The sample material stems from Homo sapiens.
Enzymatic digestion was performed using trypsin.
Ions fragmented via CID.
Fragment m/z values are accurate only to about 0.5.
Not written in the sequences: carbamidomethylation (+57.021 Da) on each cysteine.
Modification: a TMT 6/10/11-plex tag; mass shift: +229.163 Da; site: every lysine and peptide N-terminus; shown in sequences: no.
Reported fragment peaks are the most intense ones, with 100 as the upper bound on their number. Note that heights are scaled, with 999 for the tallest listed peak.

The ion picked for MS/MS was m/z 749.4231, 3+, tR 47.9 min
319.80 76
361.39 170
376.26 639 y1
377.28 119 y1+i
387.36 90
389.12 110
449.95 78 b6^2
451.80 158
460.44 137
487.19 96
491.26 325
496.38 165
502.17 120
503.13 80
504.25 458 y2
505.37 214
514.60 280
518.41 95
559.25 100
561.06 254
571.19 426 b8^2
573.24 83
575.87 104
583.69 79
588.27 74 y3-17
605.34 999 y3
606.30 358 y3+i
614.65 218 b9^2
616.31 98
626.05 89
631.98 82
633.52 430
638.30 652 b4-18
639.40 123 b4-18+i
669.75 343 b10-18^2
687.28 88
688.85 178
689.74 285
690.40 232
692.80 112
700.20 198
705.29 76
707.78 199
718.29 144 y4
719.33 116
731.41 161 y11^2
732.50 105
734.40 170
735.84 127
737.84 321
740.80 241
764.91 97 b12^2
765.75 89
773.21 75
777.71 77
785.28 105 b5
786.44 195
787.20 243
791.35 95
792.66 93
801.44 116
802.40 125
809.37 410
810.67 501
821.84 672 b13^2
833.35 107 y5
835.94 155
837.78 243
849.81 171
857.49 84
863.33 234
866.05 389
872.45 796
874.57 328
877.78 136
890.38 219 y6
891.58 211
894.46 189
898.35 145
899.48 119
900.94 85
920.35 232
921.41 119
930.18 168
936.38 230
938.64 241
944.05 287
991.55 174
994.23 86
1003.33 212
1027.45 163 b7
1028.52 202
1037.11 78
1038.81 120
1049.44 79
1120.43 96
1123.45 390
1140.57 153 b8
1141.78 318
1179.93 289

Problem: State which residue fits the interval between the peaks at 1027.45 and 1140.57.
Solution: For a gap of 113.12, the match is leucine or isoleucine (L/I), with residue mass 113.08.

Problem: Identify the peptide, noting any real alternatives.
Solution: LAELELELSEGDITQK
Posterior probability: 99%

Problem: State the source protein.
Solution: Disco-interacting protein 2 homolog A (DIP2A, Q14689), residues 21 to 36 (not unique: other genes encoding it, 2).

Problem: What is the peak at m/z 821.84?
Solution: The peak at m/z 821.84 is b13^2: the first 13 residues (LAELELELSEGDI), charge 2+.

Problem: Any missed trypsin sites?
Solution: No site was missed.

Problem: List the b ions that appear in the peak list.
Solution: b5, b6, b7, b8, b9, b12 and b13.